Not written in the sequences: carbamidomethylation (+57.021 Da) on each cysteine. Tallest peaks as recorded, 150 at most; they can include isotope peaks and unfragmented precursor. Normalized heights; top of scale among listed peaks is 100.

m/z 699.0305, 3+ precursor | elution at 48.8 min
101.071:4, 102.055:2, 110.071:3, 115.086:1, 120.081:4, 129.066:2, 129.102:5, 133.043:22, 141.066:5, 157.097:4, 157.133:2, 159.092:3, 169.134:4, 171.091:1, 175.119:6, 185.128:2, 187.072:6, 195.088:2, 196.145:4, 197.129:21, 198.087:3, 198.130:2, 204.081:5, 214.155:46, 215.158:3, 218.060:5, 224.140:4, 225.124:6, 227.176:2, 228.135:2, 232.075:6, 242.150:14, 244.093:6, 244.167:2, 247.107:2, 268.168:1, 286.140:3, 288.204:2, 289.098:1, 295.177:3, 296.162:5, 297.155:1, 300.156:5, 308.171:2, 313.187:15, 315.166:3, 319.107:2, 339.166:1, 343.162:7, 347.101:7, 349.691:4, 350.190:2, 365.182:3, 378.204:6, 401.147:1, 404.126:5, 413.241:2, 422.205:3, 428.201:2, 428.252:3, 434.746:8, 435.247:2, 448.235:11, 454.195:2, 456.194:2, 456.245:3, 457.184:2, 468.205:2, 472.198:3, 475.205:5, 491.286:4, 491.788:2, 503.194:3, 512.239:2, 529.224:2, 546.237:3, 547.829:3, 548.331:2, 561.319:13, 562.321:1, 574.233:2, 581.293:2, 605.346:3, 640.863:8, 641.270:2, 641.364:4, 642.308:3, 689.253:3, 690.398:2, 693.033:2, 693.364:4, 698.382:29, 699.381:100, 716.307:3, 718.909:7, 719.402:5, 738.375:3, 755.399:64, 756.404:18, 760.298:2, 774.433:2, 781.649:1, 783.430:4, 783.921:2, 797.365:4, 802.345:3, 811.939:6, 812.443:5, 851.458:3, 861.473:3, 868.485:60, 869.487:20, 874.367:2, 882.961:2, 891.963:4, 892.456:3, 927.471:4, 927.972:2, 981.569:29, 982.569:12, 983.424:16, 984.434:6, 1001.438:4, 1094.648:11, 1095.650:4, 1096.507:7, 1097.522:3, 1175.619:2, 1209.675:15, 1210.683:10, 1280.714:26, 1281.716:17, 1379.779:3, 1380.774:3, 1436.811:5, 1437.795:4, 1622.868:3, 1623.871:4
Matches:
* QLACGEGVADLIIGHLCIR 99%
Modified residues: only the fixed ones | Monoisotopic mass: 2094.0714 Da | Intensity explained: 71% | Measured neutral mass: 2094.070 Da | Residues whose order the peaks leave open: Q1-L2
Fragment ions:
a1 101.071
imm(E) 102.055
imm(H) 110.071
GV-CO internal 129.102
imm(C(cam)) 133.043
GV internal 157.097
LA-CO internal 157.133
y1 175.119
LA internal 185.128
GE internal 187.072
GH internal 195.088
AC-CO internal 204.081
a2 214.155
a2 M+1 215.158
CG internal 218.060
b2-H2O 224.140
b2-NH3 225.124
LI internal 227.176
GVA internal 228.135
AC internal 232.075
b2 242.150
GEG internal 244.093
EGV internal 286.140
y2 288.204
ACG internal 289.098
b3-H2O 295.177
b3-NH3 296.162
ADL internal 300.156
IGH internal 308.171
b3 313.187
GEGV internal 343.162
CGE internal 347.101
y5^2+ 349.691
y5^2+ M+1 350.190
y6^2+ 378.204
CGEG internal 404.126
ADLI internal 413.241
y7^2+ 434.746
y7^2+ M+1 435.247
y3 448.235
b4-NH3 456.194
GHLC internal 468.205
y8^2+ 491.286
y8^2+ M+1 491.788
y9^2+ 547.829
y9^2+ M+1 548.331
y4 561.319
y4 M+1 562.321
y10^2+ 605.346
y11^2+ 640.863
b6-H2O 641.270
y11^2+ M+1 641.364
y12^2+ 690.398
parent-H2O^3+ 693.033
parent-NH3^3+ 693.364
b7 716.307
y13^2+ 718.909
y6-NH3 738.375
y6 755.399
y6 M+1 756.404
y14^2+ 783.430
b8-H2O 797.365
y15^2+ 811.939
y15^2+ M+1 812.443
y7-NH3 851.458
y7 868.485
y7 M+1 869.487
y16^2+ 891.963
y17^2+ 927.471
y17^2+ M+1 927.972
y8 981.569
y8 M+1 982.569
b10-H2O 983.424
b10-H2O M+1 984.434
b10 1001.438
y9 1094.648
y9 M+1 1095.650
b11-H2O 1096.507
y10 1209.675
y10 M+1 1210.683
y11 1280.714
y11 M+1 1281.716
y12 1379.779
y12 M+1 1380.774
y13 1436.811
y15 1622.868
y15 M+1 1623.871

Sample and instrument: Proteolysis: trypsin. These spectra were measured on LTQ Orbitrap Elite.